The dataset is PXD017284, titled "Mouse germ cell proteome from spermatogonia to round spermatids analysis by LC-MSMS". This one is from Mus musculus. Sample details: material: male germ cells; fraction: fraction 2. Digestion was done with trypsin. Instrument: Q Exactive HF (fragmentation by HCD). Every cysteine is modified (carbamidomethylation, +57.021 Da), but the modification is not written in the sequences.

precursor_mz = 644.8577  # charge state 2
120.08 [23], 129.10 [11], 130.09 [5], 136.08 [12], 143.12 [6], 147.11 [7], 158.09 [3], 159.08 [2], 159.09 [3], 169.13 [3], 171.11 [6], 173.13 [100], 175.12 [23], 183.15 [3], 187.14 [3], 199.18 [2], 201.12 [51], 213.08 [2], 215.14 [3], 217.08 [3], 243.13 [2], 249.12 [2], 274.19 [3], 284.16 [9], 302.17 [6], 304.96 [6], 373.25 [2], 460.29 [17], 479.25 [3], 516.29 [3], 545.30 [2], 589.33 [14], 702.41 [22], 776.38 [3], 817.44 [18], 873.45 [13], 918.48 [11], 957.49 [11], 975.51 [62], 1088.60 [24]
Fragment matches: 175.12 is y(1) +R | 274.19 is y(2) +V | 373.25 is y(3) +V | 460.29 is y(4) +S | 589.33 is y(5) +E | 702.41 is y(6) +L | 817.44 is y(7) +D | 918.48 is y(8) +T | 975.51 is y(9) +G | 1088.60 is y(10) +L | 201.12 is b(2) +SL | 158.09 is y(1)-NH3 | 957.49 is y(9)-H2O | 479.25 is y(9)-H2O 2+ | 173.13 is a(2) | 143.12 is internal-LG-CO | 159.08 is internal-GT | 171.11 is internal-LG | 215.14 is internal-LE-CO | 217.08 is internal-TD | 243.13 is internal-LE
First choice: SLLGTDLESVVR 99%
Mods: none
Formula: C55H97N15O20
Calculated monoisotopic mass: 1287.7034 Da
Bonds covered: 10 of 11
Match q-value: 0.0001
Source protein: LEK1 (Cenpf, Q155P7)
Protein positions: 1655-1666
Taxon: Mus musculus
Measured neutral mass: 1287.701 Da